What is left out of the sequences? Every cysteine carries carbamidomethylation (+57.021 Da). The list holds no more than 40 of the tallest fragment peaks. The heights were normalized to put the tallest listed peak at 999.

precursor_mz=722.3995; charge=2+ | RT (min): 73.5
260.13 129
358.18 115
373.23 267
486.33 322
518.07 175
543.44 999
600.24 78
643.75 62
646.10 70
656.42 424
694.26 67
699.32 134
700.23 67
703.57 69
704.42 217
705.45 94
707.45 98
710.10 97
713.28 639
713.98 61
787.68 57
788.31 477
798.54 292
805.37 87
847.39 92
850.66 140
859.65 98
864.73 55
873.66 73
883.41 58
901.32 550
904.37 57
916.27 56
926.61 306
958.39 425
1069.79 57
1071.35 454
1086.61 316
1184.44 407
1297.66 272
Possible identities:
#1 (+27.99)-ESLCQAALGLILK | strong, 90%
Modifications: formylation on the N-terminus; Chemical formula: C63H110N16O20S; Theoretical neutral mass: 1442.7803 Da; Mass error: +2.9 ppm; Bonds covered: 11 of 12; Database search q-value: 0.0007; Protein match: Methylcrotonoyl-CoA carboxylase subunit alpha, mitochondrial (MCCC1, Q96RQ3); Position in protein: 506-518; Observed mass: 1442.784 Da
Marked peaks: 260.13 y2; 358.18 b3; 373.23 y3; 486.33 y4; 518.07 b4; 543.44 y5; 600.24 y11^2; 643.75 y12^2; 646.10 b5; 656.42 y6; 699.32 b6-H2O; 713.28 prec-H2O^2; 788.31 b7; 798.54 y8; 883.41 b8-H2O; 901.32 b8; 926.61 y9; 958.39 b9; 1071.35 b10; 1086.61 y10; 1184.44 b11; 1297.66 b12

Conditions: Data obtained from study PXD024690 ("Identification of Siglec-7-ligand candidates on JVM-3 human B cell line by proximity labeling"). The sample comes from Homo sapiens. Experimental condition: strain: JVM-3; material: cells; treatment: Siglec-7-Fc bait; extract: streptavidin pull-down of proximity-biotinylated proteins. Digest: trypsin. For these measurements the instrument was LTQ Orbitrap Elite and fragmentation was done by CID. MS2 resolution: low (0.5 m/z tolerance).